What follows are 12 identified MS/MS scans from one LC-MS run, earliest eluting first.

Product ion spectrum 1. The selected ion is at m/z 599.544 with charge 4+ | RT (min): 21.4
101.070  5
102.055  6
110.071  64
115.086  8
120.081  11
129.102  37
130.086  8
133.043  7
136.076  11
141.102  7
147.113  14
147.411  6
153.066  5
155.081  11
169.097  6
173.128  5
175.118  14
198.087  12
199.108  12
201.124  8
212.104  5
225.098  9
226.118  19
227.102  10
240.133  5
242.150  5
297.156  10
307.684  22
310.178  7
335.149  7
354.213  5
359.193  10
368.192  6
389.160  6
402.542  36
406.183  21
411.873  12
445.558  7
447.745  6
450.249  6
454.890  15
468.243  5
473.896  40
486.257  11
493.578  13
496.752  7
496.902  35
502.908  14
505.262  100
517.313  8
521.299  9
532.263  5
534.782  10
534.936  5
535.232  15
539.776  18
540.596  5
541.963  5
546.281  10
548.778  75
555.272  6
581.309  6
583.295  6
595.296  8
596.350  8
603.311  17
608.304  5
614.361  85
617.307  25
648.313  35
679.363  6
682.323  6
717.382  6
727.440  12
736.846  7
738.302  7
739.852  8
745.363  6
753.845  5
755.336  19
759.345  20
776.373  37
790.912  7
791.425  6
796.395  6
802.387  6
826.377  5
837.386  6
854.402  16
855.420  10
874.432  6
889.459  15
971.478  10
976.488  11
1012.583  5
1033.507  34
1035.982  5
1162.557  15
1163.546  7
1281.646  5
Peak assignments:
m/z 175.118: y1
m/z 335.149: y2
m/z 406.183: y3
m/z 535.232: y4
m/z 648.313: y5
m/z 776.373: y6
m/z 889.459: y7
m/z 976.488: y8
m/z 1033.507: y9
m/z 1162.557: y10
m/z 447.745: b9++
m/z 505.262: b10++
m/z 548.778: b11++
m/z 617.307: b12++
m/z 411.873: b12+++
m/z 454.890: b13+++
m/z 473.896: b14+++
m/z 753.845: b15++
m/z 502.908: b15+++
m/z 540.596: b16+++
m/z 874.432: b17++
m/z 583.295: b17+++
m/z 389.160: y3-NH3
m/z 759.345: y6-NH3
m/z 521.299: b5-NH3
m/z 496.752: b10-NH3++
m/z 539.776: b11-H2O++
m/z 608.304: b12-H2O++
m/z 595.296: precursor-NH3++++
m/z 141.102: PA-CO internal
m/z 155.081: PG internal
m/z 169.097: PA internal
m/z 173.128: SL-CO internal
m/z 201.124: SL internal
m/z 225.098: SH internal
m/z 226.118: GPA internal
m/z 242.150: LQ internal
m/z 101.070: immonium Q
m/z 102.055: immonium E
m/z 110.071: immonium H
m/z 133.043: immonium C(cam)
What it could be:
  RARPGPASTDSHEGSLQLEAC(+57.02)R, probability 99%
Monoisotopic mass: 2394.1459 Da; Order taken from the database: R1-T9

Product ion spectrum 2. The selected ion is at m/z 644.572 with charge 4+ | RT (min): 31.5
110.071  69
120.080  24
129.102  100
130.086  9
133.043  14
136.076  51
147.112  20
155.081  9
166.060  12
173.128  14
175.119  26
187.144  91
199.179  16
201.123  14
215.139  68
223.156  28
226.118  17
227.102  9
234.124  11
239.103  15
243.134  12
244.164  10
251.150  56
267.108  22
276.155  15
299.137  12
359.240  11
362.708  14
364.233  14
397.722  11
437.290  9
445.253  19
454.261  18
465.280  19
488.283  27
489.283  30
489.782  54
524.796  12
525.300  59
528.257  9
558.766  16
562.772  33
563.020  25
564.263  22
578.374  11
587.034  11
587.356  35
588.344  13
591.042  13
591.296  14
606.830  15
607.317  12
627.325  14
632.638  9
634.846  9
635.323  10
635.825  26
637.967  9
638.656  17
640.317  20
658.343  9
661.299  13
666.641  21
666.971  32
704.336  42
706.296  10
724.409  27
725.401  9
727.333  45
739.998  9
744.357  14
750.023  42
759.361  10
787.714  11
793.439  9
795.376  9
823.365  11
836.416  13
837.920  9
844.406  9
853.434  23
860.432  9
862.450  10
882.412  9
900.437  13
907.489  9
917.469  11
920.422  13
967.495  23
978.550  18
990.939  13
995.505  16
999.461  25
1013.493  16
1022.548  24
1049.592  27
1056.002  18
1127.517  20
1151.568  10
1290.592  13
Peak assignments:
m/z 175.119: y1
m/z 359.240: y3
m/z 488.283: y4
m/z 587.356: y5
m/z 724.409: y6
m/z 362.708: y6++
m/z 967.495: y8
m/z 1127.517: y9
m/z 564.263: y9++
m/z 1290.592: y10
m/z 727.333: y11++
m/z 920.422: y15++
m/z 999.461: y17++
m/z 666.641: y17+++
m/z 1056.002: y18++
m/z 704.336: y18+++
m/z 750.023: y19+++
m/z 562.772: y19++++
m/z 787.714: y20+++
m/z 591.042: y20++++
m/z 215.139: b2
m/z 465.280: b4
m/z 836.416: y7-NH3
m/z 990.939: y17-NH3++
m/z 187.144: a2
m/z 437.290: a4
m/z 640.317: precursor-NH3++++
m/z 364.233: LIH internal
m/z 110.071: immonium H
m/z 133.043: immonium C(cam)
m/z 136.076: immonium Y
m/z 563.020: y19++++ iso1
m/z 591.296: y20++++ iso1
m/z 666.971: y17+++ iso1
What it could be:
  TLIHLSAGSNKYYC(+57.02)NEHVEIAR, probability 99%
Monoisotopic mass: 2574.2649 Da; Order taken from the database: T1-L2, S6-A7, G8-K11, N15-E16, I20-A21

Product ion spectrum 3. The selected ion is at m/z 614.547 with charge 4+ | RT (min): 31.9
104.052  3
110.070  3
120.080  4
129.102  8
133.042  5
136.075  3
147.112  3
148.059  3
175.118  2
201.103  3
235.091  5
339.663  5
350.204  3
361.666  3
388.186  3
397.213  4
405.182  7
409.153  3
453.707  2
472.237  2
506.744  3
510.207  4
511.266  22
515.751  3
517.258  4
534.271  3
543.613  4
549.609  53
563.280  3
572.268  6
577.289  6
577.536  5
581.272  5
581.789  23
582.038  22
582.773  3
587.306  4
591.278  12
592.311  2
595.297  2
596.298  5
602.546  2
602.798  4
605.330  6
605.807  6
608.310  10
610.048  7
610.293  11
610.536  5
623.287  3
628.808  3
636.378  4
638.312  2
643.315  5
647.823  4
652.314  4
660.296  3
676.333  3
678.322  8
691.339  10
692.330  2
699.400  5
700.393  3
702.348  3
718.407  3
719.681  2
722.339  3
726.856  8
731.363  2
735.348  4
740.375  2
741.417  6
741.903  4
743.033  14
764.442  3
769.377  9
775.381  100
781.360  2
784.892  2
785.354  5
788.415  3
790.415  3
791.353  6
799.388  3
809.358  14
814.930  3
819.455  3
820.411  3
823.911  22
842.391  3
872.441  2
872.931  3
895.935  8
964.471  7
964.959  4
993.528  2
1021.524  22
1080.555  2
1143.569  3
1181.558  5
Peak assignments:
m/z 175.118: y1
m/z 636.378: y5
m/z 764.442: y6
m/z 1021.524: y8
m/z 511.266: y8++
m/z 1181.558: y9
m/z 591.278: y9++
m/z 647.823: y10++
m/z 691.339: y11++
m/z 726.856: y12++
m/z 775.381: y13++
m/z 517.258: y13+++
m/z 823.911: y14++
m/z 549.609: y14+++
m/z 895.935: y16++
m/z 964.471: y17++
m/z 643.315: y17+++
m/z 676.333: y18+++
m/z 743.033: y20+++
m/z 581.789: y21++++
m/z 722.339: b7
m/z 361.666: b7++
m/z 809.358: b8
m/z 405.182: b8++
m/z 453.707: b9++
m/z 581.272: b12++
m/z 582.773: y9-NH3++
m/z 791.353: b8-H2O
m/z 572.268: b12-H2O++
m/z 628.808: b13-H2O++
m/z 201.103: a2
m/z 781.360: a8
m/z 610.048: precursor-H2O++++
m/z 610.293: precursor-NH3++++
m/z 104.052: immonium M
m/z 110.070: immonium H
m/z 120.080: immonium F
m/z 133.042: immonium C(cam)
m/z 582.038: y21++++ iso1
What it could be:
  MPAEVHGSPPASLC(+57.02)PC(+57.02)QSVKFR, probability 99%
Monoisotopic mass: 2454.1606 Da; Order taken from the database: A3-E4, P15-C16, S18-F21

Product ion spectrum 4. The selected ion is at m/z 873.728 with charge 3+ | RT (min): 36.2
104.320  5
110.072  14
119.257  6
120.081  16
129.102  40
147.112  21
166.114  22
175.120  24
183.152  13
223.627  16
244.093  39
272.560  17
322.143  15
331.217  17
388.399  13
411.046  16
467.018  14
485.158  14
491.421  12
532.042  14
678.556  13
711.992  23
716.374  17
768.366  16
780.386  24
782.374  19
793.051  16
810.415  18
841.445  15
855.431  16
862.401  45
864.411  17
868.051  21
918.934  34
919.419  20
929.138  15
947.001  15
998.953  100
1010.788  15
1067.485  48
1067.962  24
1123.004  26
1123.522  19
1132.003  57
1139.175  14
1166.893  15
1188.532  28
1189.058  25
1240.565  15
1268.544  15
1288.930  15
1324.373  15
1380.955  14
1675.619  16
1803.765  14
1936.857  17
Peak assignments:
m/z 175.120: y1
m/z 331.217: y2
m/z 166.114: y2++
m/z 223.627: y3++
m/z 782.374: y14++
m/z 862.401: y15++
m/z 918.934: y16++
m/z 998.953: y17++
m/z 1067.485: y18++
m/z 1132.003: y19++
m/z 1188.532: y20++
m/z 244.093: b2
m/z 1123.004: y19-H2O++
m/z 868.051: precursor-NH3+++
m/z 110.072: immonium H
What it could be:
  NEIEHC(+57.02)LC(+57.02)SNLGVTSLAC(+57.02)DDRR, probability 90%
Monoisotopic mass: 2618.1636 Da; Order taken from the database: N1-E2, S9-D19

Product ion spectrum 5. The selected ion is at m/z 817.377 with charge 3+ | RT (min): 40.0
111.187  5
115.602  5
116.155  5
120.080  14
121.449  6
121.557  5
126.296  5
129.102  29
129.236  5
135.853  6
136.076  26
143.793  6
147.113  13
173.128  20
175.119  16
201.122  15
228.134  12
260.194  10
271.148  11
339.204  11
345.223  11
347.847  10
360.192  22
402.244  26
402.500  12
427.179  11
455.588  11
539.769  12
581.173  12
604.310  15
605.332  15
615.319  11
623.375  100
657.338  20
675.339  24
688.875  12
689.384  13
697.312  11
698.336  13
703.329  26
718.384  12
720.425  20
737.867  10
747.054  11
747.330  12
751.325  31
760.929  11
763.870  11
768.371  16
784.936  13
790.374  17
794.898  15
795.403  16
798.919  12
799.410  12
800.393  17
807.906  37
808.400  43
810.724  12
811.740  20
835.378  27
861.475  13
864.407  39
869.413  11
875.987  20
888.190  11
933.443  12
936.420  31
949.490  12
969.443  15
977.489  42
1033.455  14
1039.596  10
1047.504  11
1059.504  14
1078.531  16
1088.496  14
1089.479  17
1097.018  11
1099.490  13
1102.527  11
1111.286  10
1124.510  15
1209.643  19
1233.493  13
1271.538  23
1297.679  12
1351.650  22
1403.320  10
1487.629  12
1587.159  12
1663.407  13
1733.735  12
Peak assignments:
m/z 175.119: y1
m/z 345.223: y3
m/z 402.244: y4
m/z 604.310: y6
m/z 675.339: y7
m/z 835.378: y8
m/z 936.420: y9
m/z 1099.490: y10
m/z 1271.538: y12
m/z 751.325: b6
m/z 864.407: b7
m/z 977.489: b8
m/z 1078.531: b9
m/z 539.769: b9++
m/z 1351.650: b12
m/z 657.338: y7-H2O
m/z 949.490: a8
m/z 228.134: GGI internal
m/z 120.080: immonium F
m/z 136.076: immonium Y
What it could be:
  RGETC(+57.02)FLLTTGDYTC(+57.02)ASDGGIR, probability 99%
Monoisotopic mass: 2449.1002 Da; Order taken from the database: R1-F6, G11-D12, S17-D18, G20-I21

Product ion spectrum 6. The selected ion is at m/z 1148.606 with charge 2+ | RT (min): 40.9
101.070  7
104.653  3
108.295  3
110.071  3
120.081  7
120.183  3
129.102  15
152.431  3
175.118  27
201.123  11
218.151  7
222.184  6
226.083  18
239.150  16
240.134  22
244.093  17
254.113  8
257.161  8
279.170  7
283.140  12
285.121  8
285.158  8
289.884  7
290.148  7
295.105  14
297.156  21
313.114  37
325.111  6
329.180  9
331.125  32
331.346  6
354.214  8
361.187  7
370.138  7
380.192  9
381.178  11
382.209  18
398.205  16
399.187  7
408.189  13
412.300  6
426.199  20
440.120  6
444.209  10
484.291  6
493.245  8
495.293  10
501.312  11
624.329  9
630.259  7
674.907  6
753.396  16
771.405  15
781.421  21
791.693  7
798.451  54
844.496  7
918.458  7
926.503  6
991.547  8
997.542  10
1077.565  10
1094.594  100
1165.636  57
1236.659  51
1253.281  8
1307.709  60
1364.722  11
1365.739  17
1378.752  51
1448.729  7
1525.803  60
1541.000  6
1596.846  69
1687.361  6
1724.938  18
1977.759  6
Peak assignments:
m/z 175.118: y1
m/z 798.451: y7
m/z 926.503: y8
m/z 997.542: y9
m/z 1094.594: y10
m/z 1165.636: y11
m/z 1236.659: y12
m/z 1307.709: y13
m/z 1378.752: y14
m/z 1525.803: y15
m/z 1596.846: y16
m/z 1724.938: y17
m/z 244.093: b2
m/z 331.125: b3
m/z 444.209: b4
m/z 771.405: b7
m/z 918.458: b8
m/z 781.421: y7-NH3
m/z 1077.565: y10-NH3
m/z 226.083: b2-H2O
m/z 313.114: b3-H2O
m/z 426.199: b4-H2O
m/z 753.396: b7-H2O
m/z 201.123: SL internal
m/z 240.134: AAP internal
m/z 257.161: QK internal
m/z 283.140: QPG internal
m/z 285.158: GQV internal
m/z 290.148: AFA internal
m/z 297.156: PAQ internal
m/z 329.180: SLQ internal
m/z 361.187: AFAA internal
m/z 382.209: PGQV internal
m/z 495.293: PGQVL internal
m/z 101.070: immonium Q
m/z 120.081: immonium F
What it could be:
  ENSLQKAFAAAAPAQPGQVLER, probability 99%
Monoisotopic mass: 2295.1971 Da; Order taken from the database: E1-N2, P16-E21

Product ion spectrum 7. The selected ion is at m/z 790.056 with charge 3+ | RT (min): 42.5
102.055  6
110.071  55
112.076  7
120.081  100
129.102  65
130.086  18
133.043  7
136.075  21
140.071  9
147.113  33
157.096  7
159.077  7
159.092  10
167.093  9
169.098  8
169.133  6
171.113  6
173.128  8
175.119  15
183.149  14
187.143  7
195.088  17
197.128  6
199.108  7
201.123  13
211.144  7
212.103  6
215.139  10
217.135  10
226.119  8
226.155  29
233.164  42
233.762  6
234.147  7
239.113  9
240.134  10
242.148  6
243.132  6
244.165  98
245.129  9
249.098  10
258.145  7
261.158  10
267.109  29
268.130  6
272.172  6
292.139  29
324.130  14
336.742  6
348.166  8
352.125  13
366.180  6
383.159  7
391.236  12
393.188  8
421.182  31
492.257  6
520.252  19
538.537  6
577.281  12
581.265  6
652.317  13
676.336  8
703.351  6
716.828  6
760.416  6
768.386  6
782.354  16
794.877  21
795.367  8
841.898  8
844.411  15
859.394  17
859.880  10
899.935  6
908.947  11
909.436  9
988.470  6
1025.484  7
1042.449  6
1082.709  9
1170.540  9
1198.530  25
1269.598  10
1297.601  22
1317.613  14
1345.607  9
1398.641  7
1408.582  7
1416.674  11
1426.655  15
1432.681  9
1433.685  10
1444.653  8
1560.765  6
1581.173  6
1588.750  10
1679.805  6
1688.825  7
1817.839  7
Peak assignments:
m/z 147.113: y1
m/z 244.165: y2
m/z 391.236: y3
m/z 1432.681: y12
m/z 716.828: y12++
m/z 1588.750: y14
m/z 794.877: y14++
m/z 844.411: y15++
m/z 908.947: y16++
m/z 261.158: b2
m/z 129.102: y1-H2O
m/z 130.086: y1-NH3
m/z 226.155: y2-H2O
m/z 899.935: y16-H2O++
m/z 233.164: a2
m/z 292.139: PGH internal
m/z 324.130: GHE internal
m/z 421.182: PGHE internal
m/z 520.252: PGHEV internal
m/z 102.055: immonium E
m/z 110.071: immonium H
m/z 120.081: immonium F
m/z 133.043: immonium C(cam)
m/z 1433.685: y12 iso1
What it could be:
  FLPGHEVGVC(+57.02)SFARFSGEFPK, probability 90%
Monoisotopic mass: 2367.1470 Da; Order taken from the database: F1-L2, P3-H5, G8-V9, C10-E18

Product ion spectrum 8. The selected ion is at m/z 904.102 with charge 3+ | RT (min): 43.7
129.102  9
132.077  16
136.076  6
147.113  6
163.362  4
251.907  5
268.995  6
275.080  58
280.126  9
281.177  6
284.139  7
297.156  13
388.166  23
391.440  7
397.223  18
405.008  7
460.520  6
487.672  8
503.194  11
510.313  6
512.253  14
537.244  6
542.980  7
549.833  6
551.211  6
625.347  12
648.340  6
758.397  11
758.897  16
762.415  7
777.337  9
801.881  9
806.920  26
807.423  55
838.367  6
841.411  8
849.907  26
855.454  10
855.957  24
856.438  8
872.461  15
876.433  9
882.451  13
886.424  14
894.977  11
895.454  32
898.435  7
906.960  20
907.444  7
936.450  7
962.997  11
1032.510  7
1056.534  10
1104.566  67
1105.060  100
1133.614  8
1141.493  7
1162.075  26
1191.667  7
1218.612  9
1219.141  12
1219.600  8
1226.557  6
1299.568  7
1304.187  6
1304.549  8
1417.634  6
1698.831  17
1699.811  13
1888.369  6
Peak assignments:
m/z 147.113: y1
m/z 648.340: y5
m/z 936.450: y7
m/z 1698.831: y14
m/z 849.907: y14++
m/z 962.997: y16++
m/z 1104.566: y18++
m/z 1162.075: y19++
m/z 1218.612: y20++
m/z 275.080: b2
m/z 388.166: b3
m/z 503.194: b4
m/z 129.102: y1-H2O
m/z 1032.510: y8-NH3
m/z 841.411: y14-NH3++
m/z 898.435: precursor-NH3+++
m/z 397.223: PWI internal
m/z 512.253: IDPW internal
m/z 1105.060: y18++ iso1
What it could be:
  NC(+57.02)IDPWILPHGTC(+57.02)PIC(+57.02)KC(+57.02)DILK, probability 90%
Monoisotopic mass: 2709.2899 Da; Order taken from the database: N1-C2, P5-W6, P9-I15, C16-K17, C18-L21

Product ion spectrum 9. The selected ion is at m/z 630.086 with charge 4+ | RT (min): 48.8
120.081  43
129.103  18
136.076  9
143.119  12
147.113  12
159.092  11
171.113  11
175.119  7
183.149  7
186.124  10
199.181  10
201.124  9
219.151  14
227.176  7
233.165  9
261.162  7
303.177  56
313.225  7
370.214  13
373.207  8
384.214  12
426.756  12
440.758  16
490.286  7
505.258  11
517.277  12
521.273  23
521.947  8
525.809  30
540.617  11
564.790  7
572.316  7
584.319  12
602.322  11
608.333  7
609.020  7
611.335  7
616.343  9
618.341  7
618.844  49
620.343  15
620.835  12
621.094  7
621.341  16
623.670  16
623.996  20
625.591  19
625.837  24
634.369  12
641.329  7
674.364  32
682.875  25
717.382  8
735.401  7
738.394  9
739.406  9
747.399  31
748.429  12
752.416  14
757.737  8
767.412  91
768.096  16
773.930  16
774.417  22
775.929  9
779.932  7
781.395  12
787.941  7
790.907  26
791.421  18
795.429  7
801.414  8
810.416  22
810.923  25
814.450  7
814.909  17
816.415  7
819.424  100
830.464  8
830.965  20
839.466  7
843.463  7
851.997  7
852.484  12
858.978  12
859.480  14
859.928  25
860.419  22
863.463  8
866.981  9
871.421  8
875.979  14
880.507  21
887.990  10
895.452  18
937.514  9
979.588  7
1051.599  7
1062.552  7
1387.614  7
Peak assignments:
m/z 175.119: y1
m/z 303.177: y2
m/z 517.277: y4
m/z 490.286: y8++
m/z 525.809: y9++
m/z 618.844: y10++
m/z 682.875: y11++
m/z 747.399: y12++
m/z 790.907: y13++
m/z 584.319: y15+++
m/z 757.737: y20+++
m/z 620.343: b6
m/z 767.412: b7
m/z 384.214: b7++
m/z 880.507: b8
m/z 440.758: b8++
m/z 937.514: b9
m/z 641.329: b12++
m/z 819.424: b15++
m/z 875.979: b16++
m/z 674.364: y11-NH3++
m/z 738.394: y12-H2O++
m/z 810.923: y14-NH3++
m/z 602.322: b6-H2O
m/z 863.463: b8-NH3
m/z 810.416: b15-H2O++
m/z 219.151: a2
m/z 625.591: precursor-H2O++++
m/z 625.837: precursor-NH3++++
m/z 143.119: LG-CO internal
m/z 171.113: LG internal
m/z 233.165: FL-CO internal
m/z 261.162: FL internal
m/z 120.081: immonium F
m/z 159.092: immonium W
What it could be:
  FVKSTGFLGSEQWAVIHIVDQR, probability 99%
Monoisotopic mass: 2516.3176 Da; Order taken from the database: F1-V2, K3-G6, H17-I18, V19-D20

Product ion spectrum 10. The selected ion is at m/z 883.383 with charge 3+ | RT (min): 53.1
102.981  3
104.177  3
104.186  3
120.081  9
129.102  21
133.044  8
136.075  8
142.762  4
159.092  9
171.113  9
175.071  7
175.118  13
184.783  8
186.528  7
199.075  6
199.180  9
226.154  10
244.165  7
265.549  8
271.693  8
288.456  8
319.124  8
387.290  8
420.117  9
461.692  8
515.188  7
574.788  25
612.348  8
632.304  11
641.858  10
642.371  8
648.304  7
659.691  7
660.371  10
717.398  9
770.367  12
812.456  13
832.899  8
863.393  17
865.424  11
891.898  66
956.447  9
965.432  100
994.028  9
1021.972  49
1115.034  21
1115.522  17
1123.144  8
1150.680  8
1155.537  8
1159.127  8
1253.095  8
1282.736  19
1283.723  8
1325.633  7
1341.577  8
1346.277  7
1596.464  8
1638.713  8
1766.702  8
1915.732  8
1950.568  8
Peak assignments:
m/z 175.118: y1
m/z 574.788: y9++
m/z 632.304: y10++
m/z 770.367: y12++
m/z 863.393: y14++
m/z 891.898: y15++
m/z 965.432: y16++
m/z 1021.972: y17++
m/z 420.117: b4
m/z 175.071: a2
m/z 120.081: immonium F
m/z 133.044: immonium C(cam)
m/z 159.092: immonium W
What it could be:
  DSGC(+57.02)WLFGGEFEDSVFEERPER, probability 90%
Monoisotopic mass: 2647.1285 Da; Order taken from the database: D1-C4, G9-E10, F11-E12, S14-E21

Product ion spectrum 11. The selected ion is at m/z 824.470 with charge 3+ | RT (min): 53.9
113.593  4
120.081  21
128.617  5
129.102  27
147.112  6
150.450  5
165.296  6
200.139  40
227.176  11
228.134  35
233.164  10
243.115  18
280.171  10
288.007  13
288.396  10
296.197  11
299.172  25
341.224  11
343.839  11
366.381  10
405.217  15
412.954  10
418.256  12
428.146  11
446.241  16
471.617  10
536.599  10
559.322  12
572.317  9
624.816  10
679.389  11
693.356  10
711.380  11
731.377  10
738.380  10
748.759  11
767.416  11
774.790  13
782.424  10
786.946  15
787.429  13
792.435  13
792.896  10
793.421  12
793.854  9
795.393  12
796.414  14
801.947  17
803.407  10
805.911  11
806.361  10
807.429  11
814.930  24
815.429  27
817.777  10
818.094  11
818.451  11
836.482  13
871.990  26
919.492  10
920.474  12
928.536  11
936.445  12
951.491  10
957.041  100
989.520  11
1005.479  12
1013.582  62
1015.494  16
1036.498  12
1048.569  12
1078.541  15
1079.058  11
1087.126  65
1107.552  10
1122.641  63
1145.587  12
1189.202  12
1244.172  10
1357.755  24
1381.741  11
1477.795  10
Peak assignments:
m/z 147.112: y1
m/z 919.492: y7
m/z 1357.755: y11
m/z 786.946: y13++
m/z 836.482: y14++
m/z 871.990: y15++
m/z 928.536: y16++
m/z 957.041: y17++
m/z 1013.582: y18++
m/z 1087.126: y19++
m/z 1122.641: y20++
m/z 748.759: y20+++
m/z 228.134: b2
m/z 299.172: b3
m/z 446.241: b4
m/z 559.322: b5
m/z 129.102: y1-H2O
m/z 200.139: a2
m/z 227.176: LI internal
m/z 120.081: immonium F
What it could be:
  NLAFLGIAVSKPDLIIC(+57.02)LEKEK, probability 99%
Monoisotopic mass: 2470.3869 Da; Order taken from the database: N1-L2, S10-K11, P12-I15, I16-E21

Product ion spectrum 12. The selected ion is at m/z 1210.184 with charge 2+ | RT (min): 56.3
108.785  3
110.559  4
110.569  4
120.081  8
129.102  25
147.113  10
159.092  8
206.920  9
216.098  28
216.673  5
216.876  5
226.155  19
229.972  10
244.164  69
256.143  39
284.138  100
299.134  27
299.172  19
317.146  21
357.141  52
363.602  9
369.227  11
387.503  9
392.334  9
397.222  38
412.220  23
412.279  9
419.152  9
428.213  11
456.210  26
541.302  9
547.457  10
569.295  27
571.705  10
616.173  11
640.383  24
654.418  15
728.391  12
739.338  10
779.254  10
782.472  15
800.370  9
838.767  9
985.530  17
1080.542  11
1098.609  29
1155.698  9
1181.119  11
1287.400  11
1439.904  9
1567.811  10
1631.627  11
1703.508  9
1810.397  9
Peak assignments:
m/z 147.113: y1
m/z 244.164: y2
m/z 640.383: y5
m/z 216.098: b2
m/z 317.146: b3
m/z 728.391: b7
m/z 985.530: b9
m/z 1098.609: b10
m/z 1567.811: b15
m/z 129.102: y1-H2O
m/z 226.155: y2-H2O
m/z 299.134: b3-H2O
m/z 412.220: b4-H2O
m/z 299.172: IQG internal
m/z 357.141: PSGD internal
m/z 397.222: IPW internal
m/z 456.210: PSGDV internal
m/z 569.295: PSGDVI internal
m/z 159.092: immonium W
What it could be:
  SQTIQGLKELLPSGDVIPWIPK, probability 90%
Monoisotopic mass: 2418.3522 Da; Order taken from the database: S1-Q2, I4-L7, K8-E9, L11-D15, V16-I17, P18-I20

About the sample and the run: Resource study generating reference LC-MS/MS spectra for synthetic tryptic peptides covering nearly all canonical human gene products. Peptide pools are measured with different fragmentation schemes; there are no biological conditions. Sample details: run type: standard. Dissociation method: HCD. No biological sample was used; the peptides were synthesised.